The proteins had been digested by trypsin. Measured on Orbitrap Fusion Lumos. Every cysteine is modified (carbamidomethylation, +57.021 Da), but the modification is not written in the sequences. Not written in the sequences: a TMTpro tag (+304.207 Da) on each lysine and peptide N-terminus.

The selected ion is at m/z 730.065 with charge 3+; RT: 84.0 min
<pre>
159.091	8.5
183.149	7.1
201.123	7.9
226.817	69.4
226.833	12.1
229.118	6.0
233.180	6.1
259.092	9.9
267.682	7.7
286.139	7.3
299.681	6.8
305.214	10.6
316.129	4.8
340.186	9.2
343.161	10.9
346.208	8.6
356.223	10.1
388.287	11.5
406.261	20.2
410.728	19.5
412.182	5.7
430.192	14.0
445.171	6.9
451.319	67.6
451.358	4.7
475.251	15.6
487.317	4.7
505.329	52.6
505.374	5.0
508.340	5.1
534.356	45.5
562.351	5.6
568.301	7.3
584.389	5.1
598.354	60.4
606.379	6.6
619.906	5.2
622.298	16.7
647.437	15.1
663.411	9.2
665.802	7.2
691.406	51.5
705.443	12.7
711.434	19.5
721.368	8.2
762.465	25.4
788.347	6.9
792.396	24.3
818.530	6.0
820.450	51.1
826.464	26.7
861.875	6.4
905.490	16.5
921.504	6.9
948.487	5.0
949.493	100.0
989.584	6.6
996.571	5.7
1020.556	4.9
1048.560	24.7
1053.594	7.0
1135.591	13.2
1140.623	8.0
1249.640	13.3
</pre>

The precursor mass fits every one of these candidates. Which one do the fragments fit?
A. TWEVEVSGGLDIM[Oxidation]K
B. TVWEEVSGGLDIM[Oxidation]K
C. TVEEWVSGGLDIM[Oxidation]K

B - TVWEEVSGGLDIM[Oxidation]K. Tally of matched b and y ions: 15 for A, 17 for B and 15 for C.

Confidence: 0.99
Explained peaks:
451.319 y1
598.354 y2
299.681 y2^2
711.434 y3
356.223 y3^2
826.464 y4
996.571 y6
1053.594 y7
1140.623 y8
406.261 b1
505.329 b2
691.406 b3
820.450 b4
949.493 b5
1048.560 b6
1135.591 b7
1249.640 b9
534.356 y2-CH4SO
267.682 y2-CH4SO^2
647.437 y3-CH4SO
762.465 y4-CH4SO
487.317 b2-H2O
663.411 a3
921.504 a5
201.123 internal EV-CO
229.118 internal EV
259.092 internal EE
286.139 internal GLD
316.129 internal WE
343.161 internal GGLD
445.171 internal WEE
159.091 immonium W
305.214 tag ion